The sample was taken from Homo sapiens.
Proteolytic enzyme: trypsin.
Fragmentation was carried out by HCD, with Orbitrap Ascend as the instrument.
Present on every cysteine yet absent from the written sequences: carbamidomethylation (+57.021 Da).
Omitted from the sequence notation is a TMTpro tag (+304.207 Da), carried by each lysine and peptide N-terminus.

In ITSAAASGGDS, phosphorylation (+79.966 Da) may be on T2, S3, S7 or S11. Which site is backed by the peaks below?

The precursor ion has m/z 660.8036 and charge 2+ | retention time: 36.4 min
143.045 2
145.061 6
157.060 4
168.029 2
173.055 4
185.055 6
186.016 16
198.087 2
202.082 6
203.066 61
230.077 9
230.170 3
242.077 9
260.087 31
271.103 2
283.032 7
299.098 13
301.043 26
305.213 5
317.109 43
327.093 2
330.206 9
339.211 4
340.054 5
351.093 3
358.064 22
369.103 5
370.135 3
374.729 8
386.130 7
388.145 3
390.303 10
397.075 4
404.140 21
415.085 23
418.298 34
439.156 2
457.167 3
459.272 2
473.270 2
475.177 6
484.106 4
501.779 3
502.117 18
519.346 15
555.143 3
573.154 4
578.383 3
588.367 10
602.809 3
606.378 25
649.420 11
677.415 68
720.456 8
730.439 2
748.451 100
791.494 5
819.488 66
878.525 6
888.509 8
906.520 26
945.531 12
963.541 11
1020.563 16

The signal assigned to y2 at 301.043, y4 at 415.085 and b7 at 906.520 is compatible with S11 and not with S7. b4 at 677.415, b5 at 748.451 and b6 at 819.488 will fit S11 but will not fit S3. The ion evidence from b4 at 677.415, b5 at 748.451 and b6 at 819.488 matches a modified S11 and not a modification on T2. Modification site S11, peptide ITSAAASGGDS[Phospho].

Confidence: confident, 99%
Identified fragments: 186.016 y1 +S[Phospho], 301.043 y2 +D, 358.064 y3 +G, 415.085 y4 +G, 502.117 y5 +S, 573.154 y6 +A, 418.298 b1 +I, 519.346 b2 +T, 606.378 b3 +S, 677.415 b4 +A, 748.451 b5 +A, 819.488 b6 +A, 906.520 b7 +S, 963.541 b8 +G, 1020.563 b9 +G, 203.066 y2-H3PO4, 283.032 y2-H2O, 260.087 y3-H3PO4, 340.054 y3-H2O, 317.109 y4-H3PO4, 397.075 y4-H2O, 404.140 y5-H3PO4, 484.106 y5-H2O, 475.177 y6-H3PO4, 555.143 y6-H2O, 588.367 b3-H2O, 730.439 b5-H2O, 888.509 b7-H2O, 945.531 b8-H2O, 390.303 a1, 578.383 a3, 649.420 a4, 720.456 a5, 791.494 a6, 878.525 a7, 145.061 int. SG, 173.055 int. GD, 202.082 int. SGG, 230.077 int. GGD, 305.213 intact tag